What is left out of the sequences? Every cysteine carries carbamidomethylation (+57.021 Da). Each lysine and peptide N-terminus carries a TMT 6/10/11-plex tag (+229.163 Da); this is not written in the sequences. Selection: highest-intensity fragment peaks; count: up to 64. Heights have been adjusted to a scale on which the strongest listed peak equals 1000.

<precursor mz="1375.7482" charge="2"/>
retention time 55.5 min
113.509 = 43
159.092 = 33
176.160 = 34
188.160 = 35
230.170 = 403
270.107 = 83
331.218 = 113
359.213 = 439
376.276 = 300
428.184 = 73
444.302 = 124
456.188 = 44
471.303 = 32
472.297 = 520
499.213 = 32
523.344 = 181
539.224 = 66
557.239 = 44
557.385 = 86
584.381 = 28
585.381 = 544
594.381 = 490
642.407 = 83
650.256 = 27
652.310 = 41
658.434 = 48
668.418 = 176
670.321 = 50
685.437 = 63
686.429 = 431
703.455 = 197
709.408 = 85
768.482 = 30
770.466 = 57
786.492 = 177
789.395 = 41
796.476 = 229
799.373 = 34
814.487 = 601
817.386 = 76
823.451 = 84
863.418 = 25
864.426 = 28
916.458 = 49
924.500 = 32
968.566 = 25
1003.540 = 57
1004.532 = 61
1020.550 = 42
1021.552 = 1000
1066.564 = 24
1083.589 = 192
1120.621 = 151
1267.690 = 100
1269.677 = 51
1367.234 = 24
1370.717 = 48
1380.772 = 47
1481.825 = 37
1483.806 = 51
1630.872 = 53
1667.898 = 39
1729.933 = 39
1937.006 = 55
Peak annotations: W immonium 159.092, cleaved tag 230.170, internal-PGD 270.107, a1 331.218, b1 359.213, y1 376.276, a2 444.302, internal-PGDW 456.188, b2 472.297, internal-PTNDA 499.213, y2 523.344, internal-PGDWT 557.239, a3 557.385, b3 585.381, y3 594.381, a4 658.434, b4-H2O 668.418, internal-PGDWTL 670.321, b4 686.429, y4 709.408, a5 786.492, b5-H2O 796.476, b5 814.487, y5 823.451, y6 924.500, b7 968.566, y7-H2O 1003.540, y7-NH3 1004.532, y7 1021.552, b8-NH3 1066.564, b8 1083.589, y8 1120.621, y9 1267.690, b9 1269.677, precursor-NH3 2+ 1367.234, b10 1370.717, y10 1380.772, y11 1481.825, b11 1483.806, b12 1630.872, y12 1667.898, b13 1729.933, y15 1937.006
Potential peptides:
1. ELLTQPGDWTLFVPTNDAFK, probability 0.99
Modifications: only the fixed ones
Elemental formula: C123[13C]8H198N26[15N]2O36
Precursor mass error: +3.1 ppm
Matched intensity: 87%
Bond coverage: 18 of 19
Protein: Periostin (POSTN, Q15063)
Taxon: Homo sapiens
Measured neutral mass: 2749.482 Da

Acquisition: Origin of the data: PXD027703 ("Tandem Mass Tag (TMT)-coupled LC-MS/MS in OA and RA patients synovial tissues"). Taxon: Homo sapiens. Conditions of this sample: run type: fraction series; material: synovial tissue; mixed groups: rheumatoid arthritis pools and osteoarthritis pools; extract: high pH reversed-phase peptide fraction. Digestion enzyme: trypsin. Acquisition: HCD on Q Exactive.